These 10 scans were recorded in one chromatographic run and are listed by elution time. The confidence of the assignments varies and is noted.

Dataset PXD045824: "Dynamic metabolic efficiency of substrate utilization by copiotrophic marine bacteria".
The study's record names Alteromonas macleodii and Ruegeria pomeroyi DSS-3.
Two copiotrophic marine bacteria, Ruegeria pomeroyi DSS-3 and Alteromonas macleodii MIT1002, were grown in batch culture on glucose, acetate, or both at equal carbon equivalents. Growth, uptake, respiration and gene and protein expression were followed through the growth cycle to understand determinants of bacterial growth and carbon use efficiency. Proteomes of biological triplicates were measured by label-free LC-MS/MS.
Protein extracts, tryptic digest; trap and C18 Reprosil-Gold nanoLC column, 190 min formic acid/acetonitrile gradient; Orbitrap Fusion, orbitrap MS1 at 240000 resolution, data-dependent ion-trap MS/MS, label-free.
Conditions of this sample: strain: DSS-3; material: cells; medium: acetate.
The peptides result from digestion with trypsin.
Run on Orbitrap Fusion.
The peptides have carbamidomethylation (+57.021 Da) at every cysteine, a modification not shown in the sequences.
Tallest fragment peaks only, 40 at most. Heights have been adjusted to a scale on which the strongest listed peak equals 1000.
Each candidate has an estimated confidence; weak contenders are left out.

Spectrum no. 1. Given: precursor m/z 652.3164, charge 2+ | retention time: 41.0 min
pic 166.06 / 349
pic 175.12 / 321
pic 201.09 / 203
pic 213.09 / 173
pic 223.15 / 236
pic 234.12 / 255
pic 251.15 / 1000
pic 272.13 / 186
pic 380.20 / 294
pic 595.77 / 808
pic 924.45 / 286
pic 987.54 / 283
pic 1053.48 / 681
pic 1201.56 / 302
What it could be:
1. LHELSDNPGATK with a sodium ion in place of a proton (+21.982 Da) (unlocalised) | 0.40
Fragment ions: a(2) at 223.15 | b(2) at 251.15 | b(3) at 380.20 | y(11) 2+ at 595.77 | y(9) at 924.45 | y(10) at 1053.48

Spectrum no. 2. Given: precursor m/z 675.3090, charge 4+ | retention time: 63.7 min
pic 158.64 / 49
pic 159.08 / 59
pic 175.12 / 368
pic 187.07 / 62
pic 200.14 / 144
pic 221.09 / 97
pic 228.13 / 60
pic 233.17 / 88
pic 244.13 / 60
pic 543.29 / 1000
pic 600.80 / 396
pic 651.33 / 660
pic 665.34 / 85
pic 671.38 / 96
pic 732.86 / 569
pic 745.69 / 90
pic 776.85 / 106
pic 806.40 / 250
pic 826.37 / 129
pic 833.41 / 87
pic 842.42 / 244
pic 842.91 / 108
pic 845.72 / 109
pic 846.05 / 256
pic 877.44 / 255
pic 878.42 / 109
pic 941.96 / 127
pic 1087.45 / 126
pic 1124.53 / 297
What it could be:
1. YGENSHQQ[+0.9840]AAFYTDGSNRPGVATAR | 0.50
2. YGEN[+0.9840]SHQQAAFYTDGSNRPGVATAR | 0.40
3. YGENSHQ[+0.9840]QAAFYTDGSNRPGVATAR | 0.05
Fragment ions, assuming the first: internal-GE-CO at 159.08 | y(1) at 175.12 | internal-GE at 187.07 | b(2) at 221.09 | internal-GVA at 228.13 | internal-ATA at 244.13 | y(11) 2+ at 543.29 | y(12) 2+ at 600.80 | y(13) 2+ at 651.33 | y(7) at 671.38 | y(14) 2+ at 732.86 | y(21) 3+ at 745.69 | y(15) 2+ at 806.40 | y(16)-NH3 2+ at 833.41 | y(24) 3+ at 845.72 | y(24) 3+ M+1 at 846.05 | y(17) 2+ at 877.44 | y(18) 2+ at 941.96 | b(10) at 1087.45

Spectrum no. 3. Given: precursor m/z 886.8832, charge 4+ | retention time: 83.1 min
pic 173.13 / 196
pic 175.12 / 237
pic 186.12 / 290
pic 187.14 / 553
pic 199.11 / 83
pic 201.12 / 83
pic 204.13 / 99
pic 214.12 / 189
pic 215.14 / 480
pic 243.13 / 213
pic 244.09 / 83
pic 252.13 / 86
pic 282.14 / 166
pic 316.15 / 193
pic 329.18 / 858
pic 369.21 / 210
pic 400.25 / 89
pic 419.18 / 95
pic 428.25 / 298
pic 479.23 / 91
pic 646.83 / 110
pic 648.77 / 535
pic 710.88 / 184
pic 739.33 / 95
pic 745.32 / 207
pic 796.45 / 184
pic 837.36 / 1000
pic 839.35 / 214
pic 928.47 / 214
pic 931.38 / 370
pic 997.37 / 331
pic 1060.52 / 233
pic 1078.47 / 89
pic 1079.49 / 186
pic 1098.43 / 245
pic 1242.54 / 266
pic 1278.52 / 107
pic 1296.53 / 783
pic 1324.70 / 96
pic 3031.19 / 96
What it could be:
1. TINVPTAVACSSCEGTGAEGGVEPTTCPTCSGMGK as its M+1 isotope | 0.90
Fragment ions: y(2)-H2O at 186.12 | a(2) at 187.14 | internal-PT at 199.11 | y(2) at 204.13 | internal-NV at 214.12 | b(2) at 215.14 | internal-EGG at 244.09 | b(3) at 329.18 | internal-VPTA at 369.21 | a(4) at 400.25 | y(8) 2+ at 419.18 | b(4) at 428.25 | y(5) at 479.23 | y(12) 2+ at 648.77 | b(8) at 796.45 | y(8) at 837.36 | y(10) at 1098.43 | y(12)-H2O at 1278.52 | y(12) at 1296.53

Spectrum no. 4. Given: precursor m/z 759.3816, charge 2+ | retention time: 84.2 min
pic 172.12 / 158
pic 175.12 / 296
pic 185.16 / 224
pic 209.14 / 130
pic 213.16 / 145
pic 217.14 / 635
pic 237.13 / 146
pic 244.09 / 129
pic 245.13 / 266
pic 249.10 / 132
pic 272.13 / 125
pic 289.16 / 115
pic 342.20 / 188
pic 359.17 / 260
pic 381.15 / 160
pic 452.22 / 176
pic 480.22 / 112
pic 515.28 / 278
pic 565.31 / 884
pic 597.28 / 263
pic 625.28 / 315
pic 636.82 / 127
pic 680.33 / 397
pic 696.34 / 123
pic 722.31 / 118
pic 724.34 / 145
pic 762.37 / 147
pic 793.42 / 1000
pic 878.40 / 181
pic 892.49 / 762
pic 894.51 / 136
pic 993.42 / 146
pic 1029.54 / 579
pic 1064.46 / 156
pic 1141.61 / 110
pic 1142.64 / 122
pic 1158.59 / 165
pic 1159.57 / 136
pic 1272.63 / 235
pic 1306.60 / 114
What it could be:
1. MLNEHVIDLYNR as its M+1 isotope | 0.99
Fragment ions: y(1) at 175.12 | internal-VI-CO at 185.16 | internal-HV-CO at 209.14 | internal-VI at 213.16 | a(2) at 217.14 | internal-HV at 237.13 | internal-NE at 244.09 | b(2) at 245.13 | y(2)-NH3 at 272.13 | y(2) at 289.16 | internal-IDL at 342.20 | b(3) at 359.17 | internal-NEH at 381.15 | y(3) at 452.22 | internal-NEHV at 480.22 | y(8) 2+ at 515.28 | y(4) at 565.31 | a(5) at 597.28 | b(5) at 625.28 | y(10) 2+ at 636.82 | y(5) at 680.33 | a(6) at 696.34 | b(6) at 724.34 | y(6) at 793.42 | y(7) at 892.49 | y(8) at 1029.54 | y(9) at 1158.59 | y(10) at 1272.63

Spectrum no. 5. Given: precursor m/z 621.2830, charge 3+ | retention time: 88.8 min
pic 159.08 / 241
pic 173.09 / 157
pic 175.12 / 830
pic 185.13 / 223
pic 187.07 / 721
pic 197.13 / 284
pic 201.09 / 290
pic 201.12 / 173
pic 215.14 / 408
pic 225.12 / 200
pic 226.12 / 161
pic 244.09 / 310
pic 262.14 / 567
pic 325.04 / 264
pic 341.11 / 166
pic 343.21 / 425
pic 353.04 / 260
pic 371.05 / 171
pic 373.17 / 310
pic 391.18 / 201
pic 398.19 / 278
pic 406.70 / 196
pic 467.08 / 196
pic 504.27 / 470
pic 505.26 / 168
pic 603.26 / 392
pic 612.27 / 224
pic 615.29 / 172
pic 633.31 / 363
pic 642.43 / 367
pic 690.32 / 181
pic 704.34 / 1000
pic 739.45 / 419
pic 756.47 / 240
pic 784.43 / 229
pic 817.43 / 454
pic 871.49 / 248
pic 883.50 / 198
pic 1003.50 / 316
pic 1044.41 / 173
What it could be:
1. ELGDGEEGAGEIAELEDK as its M+1 isotope | 0.90
Fragment ions: a(2) at 215.14 | b(2)-H2O at 225.12 | y(2) at 262.14 | y(3)-H2O at 373.17 | y(3) at 391.18 | y(4) at 504.27 | y(5)-H2O at 615.29 | y(5) at 633.31 | y(6) at 704.34 | y(7) at 817.43 | y(9) at 1003.50 | b(11) at 1044.41

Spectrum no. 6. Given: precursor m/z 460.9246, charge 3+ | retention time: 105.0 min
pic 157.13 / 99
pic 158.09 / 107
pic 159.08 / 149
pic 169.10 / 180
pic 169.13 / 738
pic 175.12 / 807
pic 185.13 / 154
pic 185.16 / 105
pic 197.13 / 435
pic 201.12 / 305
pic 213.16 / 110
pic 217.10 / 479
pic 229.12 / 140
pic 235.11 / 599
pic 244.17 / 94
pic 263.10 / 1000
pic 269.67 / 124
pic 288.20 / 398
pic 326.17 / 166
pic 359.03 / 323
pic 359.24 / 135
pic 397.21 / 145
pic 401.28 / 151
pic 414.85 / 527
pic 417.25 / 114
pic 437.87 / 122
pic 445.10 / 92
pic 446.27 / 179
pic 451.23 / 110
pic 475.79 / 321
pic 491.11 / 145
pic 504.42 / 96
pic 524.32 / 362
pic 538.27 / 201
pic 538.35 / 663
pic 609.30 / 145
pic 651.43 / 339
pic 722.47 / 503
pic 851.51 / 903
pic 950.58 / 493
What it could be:
1. FDAPVEALHILR | 0.99
Fragment ions: internal-AL-CO at 157.13 | y(1)-NH3 at 158.09 | internal-AP at 169.10 | internal-PV-CO at 169.13 | y(1) at 175.12 | internal-AL at 185.13 | internal-PV at 197.13 | internal-VE-CO at 201.12 | internal-VE at 229.12 | a(2) at 235.11 | b(2) at 263.10 | y(4) 2+ at 269.67 | y(2) at 288.20 | internal-PVE at 326.17 | internal-APVE at 397.21 | y(3) at 401.28 | y(7)-H2O 2+ at 417.25 | internal-EALH at 451.23 | y(8) 2+ at 475.79 | y(9) 2+ at 524.32 | y(4) at 538.35 | y(5) at 651.43 | y(6) at 722.47 | y(7) at 851.51 | y(8) at 950.58

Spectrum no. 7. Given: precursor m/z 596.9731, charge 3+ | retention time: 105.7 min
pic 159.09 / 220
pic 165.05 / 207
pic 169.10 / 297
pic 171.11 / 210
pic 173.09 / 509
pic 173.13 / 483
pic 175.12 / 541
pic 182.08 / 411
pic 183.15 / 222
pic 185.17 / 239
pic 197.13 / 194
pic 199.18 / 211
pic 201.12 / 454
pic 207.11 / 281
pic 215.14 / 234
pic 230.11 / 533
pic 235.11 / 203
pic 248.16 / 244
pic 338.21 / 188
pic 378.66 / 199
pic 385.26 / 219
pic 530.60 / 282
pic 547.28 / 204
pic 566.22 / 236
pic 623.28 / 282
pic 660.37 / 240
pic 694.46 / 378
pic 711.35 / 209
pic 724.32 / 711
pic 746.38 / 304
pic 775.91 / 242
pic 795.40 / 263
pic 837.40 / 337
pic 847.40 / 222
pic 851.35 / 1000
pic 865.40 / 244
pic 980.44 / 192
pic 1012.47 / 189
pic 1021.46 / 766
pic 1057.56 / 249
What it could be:
1. VTPASFEPTIDYVVTK and a sodium ion in place of a proton (+21.982 Da), position not fixed by the fragments | 0.40
Fragment ions: a(2) at 173.13 | b(2) at 201.12 | y(4)-NH3 2+ at 215.14 | y(2) at 248.16 | y(6) at 746.38 | y(9) at 1057.56

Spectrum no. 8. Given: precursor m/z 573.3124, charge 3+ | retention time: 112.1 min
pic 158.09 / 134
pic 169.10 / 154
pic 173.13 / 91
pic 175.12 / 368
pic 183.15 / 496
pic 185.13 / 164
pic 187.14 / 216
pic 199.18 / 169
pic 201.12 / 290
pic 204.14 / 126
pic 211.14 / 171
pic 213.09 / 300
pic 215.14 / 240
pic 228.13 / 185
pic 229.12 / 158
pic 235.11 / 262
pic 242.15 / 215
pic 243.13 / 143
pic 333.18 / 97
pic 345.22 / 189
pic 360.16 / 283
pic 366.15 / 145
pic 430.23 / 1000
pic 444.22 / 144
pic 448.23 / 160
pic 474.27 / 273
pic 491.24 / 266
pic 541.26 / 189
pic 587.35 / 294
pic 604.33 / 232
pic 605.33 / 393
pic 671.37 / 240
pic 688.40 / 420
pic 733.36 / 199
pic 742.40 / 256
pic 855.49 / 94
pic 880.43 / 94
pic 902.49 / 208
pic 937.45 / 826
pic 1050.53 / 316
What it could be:
1. QTSVQSLADVTIELGR as its M+1 isotope | 0.90
Fragment ions: y(1)-NH3 at 158.09 | y(1) at 175.12 | b(2)-NH3 at 213.09 | y(3) at 345.22 | y(4) at 474.27 | y(5) at 587.35 | y(6)-NH3 at 671.37 | y(6) at 688.40 | y(8) at 902.49

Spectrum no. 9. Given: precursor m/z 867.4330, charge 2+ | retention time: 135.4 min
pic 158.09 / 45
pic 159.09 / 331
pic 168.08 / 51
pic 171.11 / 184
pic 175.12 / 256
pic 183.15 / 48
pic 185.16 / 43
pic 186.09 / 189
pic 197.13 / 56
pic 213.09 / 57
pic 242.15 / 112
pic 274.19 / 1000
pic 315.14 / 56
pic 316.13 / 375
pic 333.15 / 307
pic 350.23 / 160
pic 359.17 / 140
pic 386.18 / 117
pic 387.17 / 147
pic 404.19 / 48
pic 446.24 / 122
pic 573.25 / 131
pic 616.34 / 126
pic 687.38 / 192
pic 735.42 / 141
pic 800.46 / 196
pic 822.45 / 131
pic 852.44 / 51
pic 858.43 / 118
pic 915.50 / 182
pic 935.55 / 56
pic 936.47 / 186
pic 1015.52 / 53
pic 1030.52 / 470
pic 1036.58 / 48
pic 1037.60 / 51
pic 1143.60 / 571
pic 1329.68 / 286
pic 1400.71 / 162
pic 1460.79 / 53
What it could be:
1. QGFAWLDDLAAVGDVR as its M+1 isotope | 0.99
Fragment ions: a(2) at 158.09 | imm(W) at 159.09 | b(2)-H2O at 168.08 | internal-AV at 171.11 | y(1) at 175.12 | b(2) at 186.09 | internal-AAV at 242.15 | y(2) at 274.19 | b(3)-H2O at 315.14 | b(3)-NH3 at 316.13 | b(3) at 333.15 | b(4)-H2O at 386.18 | b(4)-NH3 at 387.17 | b(4) at 404.19 | y(4) at 446.24 | b(5)-NH3 at 573.25 | y(6) at 616.34 | y(7) at 687.38 | y(8) at 800.46 | p-NH3 2+ at 858.43 | y(9) at 915.50 | y(10) at 1030.52 | y(11) at 1143.60 | y(12) at 1329.68 | y(13) at 1400.71

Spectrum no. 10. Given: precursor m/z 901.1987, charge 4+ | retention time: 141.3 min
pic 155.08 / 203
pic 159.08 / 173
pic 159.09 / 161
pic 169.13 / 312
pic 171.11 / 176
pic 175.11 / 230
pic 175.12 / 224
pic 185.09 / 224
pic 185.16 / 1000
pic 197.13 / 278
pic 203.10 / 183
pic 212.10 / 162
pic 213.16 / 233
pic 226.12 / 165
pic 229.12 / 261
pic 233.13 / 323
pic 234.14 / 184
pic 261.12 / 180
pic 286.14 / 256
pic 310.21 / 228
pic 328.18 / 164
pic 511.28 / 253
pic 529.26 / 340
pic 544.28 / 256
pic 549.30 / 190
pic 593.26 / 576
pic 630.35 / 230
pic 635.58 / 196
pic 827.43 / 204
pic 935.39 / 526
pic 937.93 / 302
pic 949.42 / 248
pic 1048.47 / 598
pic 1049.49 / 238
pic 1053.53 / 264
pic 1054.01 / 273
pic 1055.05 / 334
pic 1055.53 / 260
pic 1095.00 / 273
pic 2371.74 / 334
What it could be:
1. VIDEDTFDLITTEPYPLVLHTATYIFPM[+15.9949]DSK as its M+1 isotope | 0.60
Fragment ions: a(2) at 185.16 | b(2) at 213.16 | y(2) at 234.14 | internal-PLV at 310.21 | b(3) at 328.18 | y(5)-CH4SO at 529.26 | y(5) at 593.26 | b(8) at 935.39 | b(9) at 1048.47 | y(18) 2+ at 1055.05